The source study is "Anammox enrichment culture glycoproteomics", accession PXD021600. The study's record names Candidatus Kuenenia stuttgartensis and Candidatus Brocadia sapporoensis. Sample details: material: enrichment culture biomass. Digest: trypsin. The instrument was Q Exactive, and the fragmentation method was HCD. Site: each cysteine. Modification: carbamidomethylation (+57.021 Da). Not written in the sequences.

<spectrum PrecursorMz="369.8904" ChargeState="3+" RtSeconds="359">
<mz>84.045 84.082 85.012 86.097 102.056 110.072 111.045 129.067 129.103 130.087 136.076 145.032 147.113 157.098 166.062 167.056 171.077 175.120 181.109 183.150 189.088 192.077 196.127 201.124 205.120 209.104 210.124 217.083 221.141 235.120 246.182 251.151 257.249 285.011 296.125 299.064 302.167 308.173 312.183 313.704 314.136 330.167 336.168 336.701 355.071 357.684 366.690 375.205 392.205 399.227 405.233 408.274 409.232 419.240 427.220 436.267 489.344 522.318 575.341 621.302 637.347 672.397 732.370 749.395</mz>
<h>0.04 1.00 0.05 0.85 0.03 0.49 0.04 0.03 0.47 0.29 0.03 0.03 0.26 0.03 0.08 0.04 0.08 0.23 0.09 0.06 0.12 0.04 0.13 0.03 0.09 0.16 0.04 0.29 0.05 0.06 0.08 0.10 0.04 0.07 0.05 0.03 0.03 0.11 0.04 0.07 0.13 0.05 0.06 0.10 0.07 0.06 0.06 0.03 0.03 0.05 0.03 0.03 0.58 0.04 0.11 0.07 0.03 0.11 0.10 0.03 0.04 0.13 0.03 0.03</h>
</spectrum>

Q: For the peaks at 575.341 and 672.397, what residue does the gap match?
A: The spacing of 97.056 matches proline (P), whose residue mass is 97.053.

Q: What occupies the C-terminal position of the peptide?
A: Lysine [K].

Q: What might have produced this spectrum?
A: KVAHPSEIVK
Match confidence: firm
Competing matches: none close

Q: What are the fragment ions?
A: 84.082 [imm(K-NH3)] | 86.097 [imm(L/I)] | 110.072 [imm(H)] | 129.103 [y1-H2O] | 130.087 [y1-NH3] | 147.113 [y1] | 314.136 [int. PSE] | 672.397 [y6] | 308.173 [int. VAH] | 427.220 [int. PSEI] | 336.701 [y6^2] | 575.341 [y5] | 246.182 [y2] | 436.267 [b4] | 366.690 [b7-NH3^2] | 296.125 [int. PSE-H2O] | 330.167 [int. SEI] | 419.240 [b4-NH3] | 84.045 [imm(E-H2O)] | 210.124 [b4-NH3^2] | 375.205 [b7^2] | 749.395 [b7] | 405.233 [y7^2] | 408.274 [a4] | 102.056 [imm(E)] | 302.167 [b6-NH3^2] | 732.370 [b7-NH3]

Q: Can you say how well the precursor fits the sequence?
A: +4.1 ppm, based on a calculated m/z of 369.8889.